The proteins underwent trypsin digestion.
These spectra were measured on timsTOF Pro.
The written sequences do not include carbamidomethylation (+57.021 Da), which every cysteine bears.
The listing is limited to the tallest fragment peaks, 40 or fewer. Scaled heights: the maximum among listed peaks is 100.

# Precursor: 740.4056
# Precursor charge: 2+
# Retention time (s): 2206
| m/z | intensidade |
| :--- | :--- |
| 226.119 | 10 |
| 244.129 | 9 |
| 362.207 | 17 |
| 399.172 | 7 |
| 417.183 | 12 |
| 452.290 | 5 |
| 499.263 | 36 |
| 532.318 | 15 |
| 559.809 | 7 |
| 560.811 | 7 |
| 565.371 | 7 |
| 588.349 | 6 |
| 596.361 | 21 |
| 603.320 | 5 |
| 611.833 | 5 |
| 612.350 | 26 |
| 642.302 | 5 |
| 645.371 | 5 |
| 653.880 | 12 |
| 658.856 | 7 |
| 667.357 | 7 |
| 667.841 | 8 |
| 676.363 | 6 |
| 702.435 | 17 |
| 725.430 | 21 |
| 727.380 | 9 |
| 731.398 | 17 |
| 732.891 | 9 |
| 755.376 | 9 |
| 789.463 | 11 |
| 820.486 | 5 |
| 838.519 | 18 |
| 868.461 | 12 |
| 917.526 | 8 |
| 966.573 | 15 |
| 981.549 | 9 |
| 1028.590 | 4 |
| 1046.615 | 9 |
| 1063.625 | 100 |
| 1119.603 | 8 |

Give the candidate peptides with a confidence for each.
[Acetyl]-MDKPQIILHSQK, probability 99%

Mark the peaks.
226.119 internal PQ, 244.129 internal DK, 362.207 y3+, 399.172 b3-H2O+, 417.183 b3+, 452.290 internal PQII, 499.263 y4+, 532.318 y9++, 559.809 b9++, 565.371 internal PQIIL, 596.361 y10++, 603.320 b10++, 612.350 y5+, 642.302 b5+, 645.371 y11-NH3++, 653.880 y11++, 667.357 b11++, 702.435 internal PQIILH, 725.430 y6+, 727.380 a6+, 731.398 p-H2O++, 755.376 b6+, 838.519 y7+, 868.461 b7+, 966.573 y8+, 981.549 b8+, 1046.615 y9-NH3+, 1063.625 y9+

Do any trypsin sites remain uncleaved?
No missed cleavages.

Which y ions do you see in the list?
y3, y4, y5, y6, y7, y8, y9, y10 and y11.